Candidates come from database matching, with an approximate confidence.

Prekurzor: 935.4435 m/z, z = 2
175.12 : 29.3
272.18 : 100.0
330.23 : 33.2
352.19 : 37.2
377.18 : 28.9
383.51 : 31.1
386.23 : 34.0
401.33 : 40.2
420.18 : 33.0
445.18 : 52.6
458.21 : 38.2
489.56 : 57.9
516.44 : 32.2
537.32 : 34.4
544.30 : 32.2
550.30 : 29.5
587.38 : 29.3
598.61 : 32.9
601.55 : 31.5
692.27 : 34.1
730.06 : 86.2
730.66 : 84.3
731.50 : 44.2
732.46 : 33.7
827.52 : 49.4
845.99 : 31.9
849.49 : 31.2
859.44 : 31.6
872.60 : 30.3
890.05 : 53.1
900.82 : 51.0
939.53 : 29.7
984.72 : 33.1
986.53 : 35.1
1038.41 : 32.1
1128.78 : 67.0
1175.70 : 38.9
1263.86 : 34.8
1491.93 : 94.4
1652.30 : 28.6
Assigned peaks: 175.12 is y(1); 272.18 is y(2); 401.33 is y(3); 587.38 is b(5)-H2O; 984.72 is y(8); 1128.78 is y(10); 1491.93 is y(13)
Top candidate: FAC[Carbamidomethyl]PEHGSVLEELEPR
Confidence: 90%
Lower-ranked matches: none
PTMs: carbamidomethylation on C3; Error: -0.1 ppm; Intensity explained: 23%; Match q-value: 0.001; Protein's organism: Deinococcus radiodurans

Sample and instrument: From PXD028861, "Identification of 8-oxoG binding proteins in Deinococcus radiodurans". Source organism: Deinococcus radiodurans R1 = ATCC 13939 = DSM 20539. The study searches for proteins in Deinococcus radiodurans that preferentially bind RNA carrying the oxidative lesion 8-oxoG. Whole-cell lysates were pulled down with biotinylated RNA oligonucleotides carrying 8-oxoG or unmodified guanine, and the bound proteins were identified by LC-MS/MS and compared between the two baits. Sample details: strain: R1 (ATCC 13939); material: whole-cell lysate; genotype: wild type; treatment: 8-oxoG-modified RNA bait; medium: TGY; time: harvested at OD600 0.8; extract: RNA affinity pull-down eluate. Digestion: trypsin. Ions fragmented via HCD. MS2 resolution: low (0.5 m/z tolerance).